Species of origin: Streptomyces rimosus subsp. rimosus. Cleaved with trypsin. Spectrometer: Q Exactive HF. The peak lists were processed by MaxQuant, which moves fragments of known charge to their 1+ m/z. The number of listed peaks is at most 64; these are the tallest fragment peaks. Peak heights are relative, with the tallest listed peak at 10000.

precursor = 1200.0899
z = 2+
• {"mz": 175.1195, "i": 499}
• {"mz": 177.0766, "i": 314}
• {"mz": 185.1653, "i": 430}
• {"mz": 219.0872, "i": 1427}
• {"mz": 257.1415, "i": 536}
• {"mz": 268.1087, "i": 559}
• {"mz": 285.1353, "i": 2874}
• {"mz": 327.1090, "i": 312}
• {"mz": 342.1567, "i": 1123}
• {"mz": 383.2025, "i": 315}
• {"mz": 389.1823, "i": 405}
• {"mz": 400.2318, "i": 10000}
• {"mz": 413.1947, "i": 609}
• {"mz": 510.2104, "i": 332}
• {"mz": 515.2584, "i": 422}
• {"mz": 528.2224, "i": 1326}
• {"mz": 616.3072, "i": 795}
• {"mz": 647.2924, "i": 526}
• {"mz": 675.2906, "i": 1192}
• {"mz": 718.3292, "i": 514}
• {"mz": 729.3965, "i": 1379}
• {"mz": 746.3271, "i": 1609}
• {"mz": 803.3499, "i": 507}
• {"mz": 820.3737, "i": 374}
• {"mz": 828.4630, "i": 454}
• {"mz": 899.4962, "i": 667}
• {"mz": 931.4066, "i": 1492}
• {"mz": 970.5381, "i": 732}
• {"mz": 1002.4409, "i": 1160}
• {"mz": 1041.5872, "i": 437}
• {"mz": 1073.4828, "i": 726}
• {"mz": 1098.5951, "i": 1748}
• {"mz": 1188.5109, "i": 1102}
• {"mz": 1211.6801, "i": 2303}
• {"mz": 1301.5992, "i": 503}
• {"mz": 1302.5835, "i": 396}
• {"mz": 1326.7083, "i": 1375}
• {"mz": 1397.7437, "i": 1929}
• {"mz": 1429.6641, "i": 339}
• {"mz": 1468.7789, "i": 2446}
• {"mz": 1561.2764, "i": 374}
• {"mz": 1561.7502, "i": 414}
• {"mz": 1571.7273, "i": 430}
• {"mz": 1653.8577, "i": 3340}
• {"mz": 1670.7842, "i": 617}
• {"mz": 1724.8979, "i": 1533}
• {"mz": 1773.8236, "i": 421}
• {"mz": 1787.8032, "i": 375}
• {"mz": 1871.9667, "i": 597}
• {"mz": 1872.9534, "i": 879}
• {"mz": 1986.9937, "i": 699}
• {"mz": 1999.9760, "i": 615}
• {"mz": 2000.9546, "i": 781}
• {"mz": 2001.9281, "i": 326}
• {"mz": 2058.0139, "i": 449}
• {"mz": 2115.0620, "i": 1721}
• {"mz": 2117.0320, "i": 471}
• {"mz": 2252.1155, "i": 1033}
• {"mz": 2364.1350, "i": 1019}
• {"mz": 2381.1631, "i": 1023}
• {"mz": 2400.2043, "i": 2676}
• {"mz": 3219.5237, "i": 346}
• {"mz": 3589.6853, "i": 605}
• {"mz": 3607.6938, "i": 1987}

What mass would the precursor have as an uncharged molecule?
2398.165 Da, obtained as 2 × (m/z − 1.00728).

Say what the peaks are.
- 400.2318: y4
- 1653.8577: y18
- 285.1353: b2
- 1468.7789: y16
- 1211.6801: y13
- 1397.7437: y15
- 1098.5951: y12
- 2115.0620: y23
- 746.3271: b7
- 1724.8979: y19
- 931.4066: b9
- 729.3965: y7
- 1326.7083: y14
- 528.2224: b5
- 675.2906: b6
- 1002.4409: b10
- 342.1567: b3
- 1188.5109: b12
- 2252.1155: y24
- 616.3072: y6
- 970.5381: y10
- 1073.4828: b11
- 1986.9937: y21
- 899.4962: y9
- 1670.7842: b18
- 413.1947: b4
- 1871.9667: y20
- 257.1415: a2
- 647.2924: a6
- 718.3292: a7
- 803.3499: b8
- 1301.5992: b13
- 175.1195: y1
- 828.4630: y8
- 1571.7273: b17
- 515.2584: y5
- 1429.6641: b15
- 510.2104: b5-H2O
- 383.2025: y4-NH3

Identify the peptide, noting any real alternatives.
FHGADFAGQAADLGAAAVLTDPAGR
Estimated probability: 99%

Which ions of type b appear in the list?
b2, b3, b4, b5, b6, b7, b8, b9, b10, b11, b12, b13, b15, b17 and b18.

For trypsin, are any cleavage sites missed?
The peptide contains none.

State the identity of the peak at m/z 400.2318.
The peak at m/z 400.2318 is assigned to y4, which represents the last 4 residues (PAGR), charge 1+.

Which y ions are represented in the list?
y1, y4, y5, y6, y7, y8, y9, y10, y12, y13, y14, y15, y16, y18, y19, y20, y21, y23 and y24.